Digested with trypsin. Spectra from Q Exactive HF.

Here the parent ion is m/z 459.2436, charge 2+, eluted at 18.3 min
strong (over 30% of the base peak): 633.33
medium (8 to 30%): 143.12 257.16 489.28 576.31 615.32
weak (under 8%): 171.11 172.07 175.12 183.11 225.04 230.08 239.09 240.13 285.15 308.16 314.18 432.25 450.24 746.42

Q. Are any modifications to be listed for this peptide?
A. No modifications to list.

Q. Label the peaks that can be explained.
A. {"y6": 633.33, "a3": 257.16, "y4": 489.28, "y5": 576.31, "internal LG-CO": 143.12, "y6-H2O": 615.32, "b2": 172.07, "y1": 175.12, "precursor-H2O++": 450.24, "b3": 285.15, "internal LG": 171.11, "y6-H2O++": 308.16, "y7": 746.42}

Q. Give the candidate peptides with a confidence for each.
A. GNLGSKGER (0.98)

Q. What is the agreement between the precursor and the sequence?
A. The theoretical value, m/z 459.2436, yields a relative error of 0.0 ppm.

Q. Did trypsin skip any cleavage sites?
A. 1: after K6.

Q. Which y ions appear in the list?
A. y1, y4, y5, y6 and y7.

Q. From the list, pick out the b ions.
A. b2 and b3.